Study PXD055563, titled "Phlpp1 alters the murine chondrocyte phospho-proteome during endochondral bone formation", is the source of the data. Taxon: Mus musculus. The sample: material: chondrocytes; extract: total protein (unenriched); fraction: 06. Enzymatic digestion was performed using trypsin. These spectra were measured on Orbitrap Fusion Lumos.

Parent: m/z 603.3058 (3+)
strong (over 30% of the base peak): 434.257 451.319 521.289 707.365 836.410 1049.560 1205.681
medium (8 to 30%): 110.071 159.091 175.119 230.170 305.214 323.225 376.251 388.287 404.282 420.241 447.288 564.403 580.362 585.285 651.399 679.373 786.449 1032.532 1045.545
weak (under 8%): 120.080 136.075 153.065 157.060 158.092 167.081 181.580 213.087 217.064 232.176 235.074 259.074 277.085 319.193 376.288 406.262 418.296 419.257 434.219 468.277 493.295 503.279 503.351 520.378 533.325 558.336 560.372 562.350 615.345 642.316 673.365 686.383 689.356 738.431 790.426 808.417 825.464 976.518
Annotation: 159.09 is imm(W); 305.21 is whole tag; 406.26 is a1+; 434.26 is b1+; 451.32 is y1+; 493.30 is a2+; 503.28 is b2-H2O+; 521.29 is b2+; 562.35 is y2-H2O+; 580.36 is y2+; 651.40 is y3+; 679.37 is a3+; 689.36 is b3-H2O+; 707.37 is b3+; 738.43 is y4+; 808.42 is a4+; 825.46 is y5+; 836.41 is b4+
Peptide candidates:
* [TMTpro]-ESWEM[Oxidation]SSAEK[TMTpro] [0.99]
Modified residues: a TMTpro tag on the N-terminus, oxidation on M5 and a TMTpro tag on K10
Theoretical neutral mass: 1806.8955 Da
Precursor error: +0.0 ppm
Intensity explained: 40%
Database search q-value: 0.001
From protein: Peptidyl-prolyl cis-trans isomerase FKBP4 (Fkbp4, P30416)
Residues whose order the peaks leave open: none